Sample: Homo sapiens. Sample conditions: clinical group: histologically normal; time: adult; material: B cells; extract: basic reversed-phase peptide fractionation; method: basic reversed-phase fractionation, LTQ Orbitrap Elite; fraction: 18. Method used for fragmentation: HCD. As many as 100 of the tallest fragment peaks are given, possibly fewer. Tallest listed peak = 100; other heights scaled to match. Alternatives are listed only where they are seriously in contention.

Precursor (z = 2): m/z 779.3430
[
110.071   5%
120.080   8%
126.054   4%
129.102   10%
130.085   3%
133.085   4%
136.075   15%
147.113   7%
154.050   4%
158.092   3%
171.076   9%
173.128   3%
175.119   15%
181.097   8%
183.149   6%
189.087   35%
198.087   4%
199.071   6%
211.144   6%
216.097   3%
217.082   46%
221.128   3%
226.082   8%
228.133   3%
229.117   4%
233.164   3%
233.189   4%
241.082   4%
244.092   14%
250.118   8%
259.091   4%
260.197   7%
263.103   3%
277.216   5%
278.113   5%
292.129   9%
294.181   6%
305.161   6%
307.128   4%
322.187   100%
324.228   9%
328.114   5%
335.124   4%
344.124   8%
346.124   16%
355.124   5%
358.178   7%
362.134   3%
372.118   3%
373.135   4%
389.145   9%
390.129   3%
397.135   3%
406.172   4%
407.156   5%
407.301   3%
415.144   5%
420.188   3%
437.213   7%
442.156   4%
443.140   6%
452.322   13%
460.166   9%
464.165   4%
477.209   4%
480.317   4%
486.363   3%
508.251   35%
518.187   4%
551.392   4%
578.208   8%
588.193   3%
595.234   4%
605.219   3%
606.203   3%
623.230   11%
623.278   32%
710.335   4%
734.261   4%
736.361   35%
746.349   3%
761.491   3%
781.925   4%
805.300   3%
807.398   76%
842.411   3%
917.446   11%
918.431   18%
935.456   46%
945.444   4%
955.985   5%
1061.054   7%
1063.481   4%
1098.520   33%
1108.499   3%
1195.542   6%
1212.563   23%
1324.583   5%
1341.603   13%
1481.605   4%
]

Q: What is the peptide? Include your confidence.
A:
1) SEENYQALDADFR [0.99]

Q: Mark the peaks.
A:
imm. F 120.080
imm. Y 136.075
y1-NH3 158.092
y1 175.119
a2 189.087
b2-H2O 199.071
int EN-CO 216.097
b2 217.082
int EN-H2O 226.082
int LD 229.117
int EE-H2O 241.082
int EN 244.092
int NY-CO 250.118
int EE 259.091
int DF 263.103
int NY 278.113
int YQ 292.129
y2-NH3 305.161
y2 322.187
b3-H2O 328.114
b3 346.124
int EEN-H2O 355.124
int EEN 373.135
int ENY-H2O 389.145
int NYQ 406.172
int ENY 407.156
y3-NH3 420.188
y3 437.213
b4-H2O 442.156
b4-NH3 443.140
b4 460.166
int NYQA 477.209
y4 508.251
a5 595.234
b5-H2O 605.219
b5-NH3 606.203
b5 623.230
y5 623.278
b6-NH3 734.261
y6 736.361
b7-NH3 805.300
y7 807.398
y8-H2O 917.446
y8-NH3 918.431
y8 935.456
y9 1098.520
y10-NH3 1195.542
y10 1212.563
y11-NH3 1324.583
y11 1341.603